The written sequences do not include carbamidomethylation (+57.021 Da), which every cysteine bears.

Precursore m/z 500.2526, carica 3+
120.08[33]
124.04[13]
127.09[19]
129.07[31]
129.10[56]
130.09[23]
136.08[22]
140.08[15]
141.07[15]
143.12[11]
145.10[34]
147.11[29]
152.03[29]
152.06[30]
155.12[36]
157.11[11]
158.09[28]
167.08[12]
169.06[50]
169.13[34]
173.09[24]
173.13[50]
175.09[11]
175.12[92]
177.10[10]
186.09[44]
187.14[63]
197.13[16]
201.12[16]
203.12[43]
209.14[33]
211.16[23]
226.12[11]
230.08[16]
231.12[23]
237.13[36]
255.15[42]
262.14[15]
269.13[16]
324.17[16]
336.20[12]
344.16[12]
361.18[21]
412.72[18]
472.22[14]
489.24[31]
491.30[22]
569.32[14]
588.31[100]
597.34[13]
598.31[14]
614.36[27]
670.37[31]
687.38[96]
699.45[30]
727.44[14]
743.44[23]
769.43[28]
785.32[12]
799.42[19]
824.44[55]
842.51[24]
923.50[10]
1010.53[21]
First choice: GQTAMSVHVVQGER
Estimated probability: 99%
Also possible: none
Mods: none
Chemical formula: C61H103N21O21S
Error: +0.1 ppm
Bond coverage: 9 of 13
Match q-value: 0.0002
Measured neutral mass: 1497.736 Da
Cleavage: one end was not made by the enzyme
Order not shown by the fragments: G1-Q2, T3-M5, G12-E13
Matched peaks: {"y1": 175.12, "y3": 361.18, "y4": 489.24, "y5": 588.31, "y6": 687.38, "y7": 824.44, "y7^2": 412.72, "y8": 923.50, "y9": 1010.53, "b2": 186.09, "y1-H2O": 157.11, "y3-NH3": 344.16, "y4-NH3": 472.22, "b2-NH3": 169.06, "b3-H2O": 269.13, "a2": 158.09, "int SVH": 324.17, "int VHV": 336.20}

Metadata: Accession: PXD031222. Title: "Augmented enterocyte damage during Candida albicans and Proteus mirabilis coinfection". The study covers Candida albicans and Proteus mirabilis HI4320. The proteins were cleaved with trypsin. Tandem mass spectra were obtained on Q Exactive HF.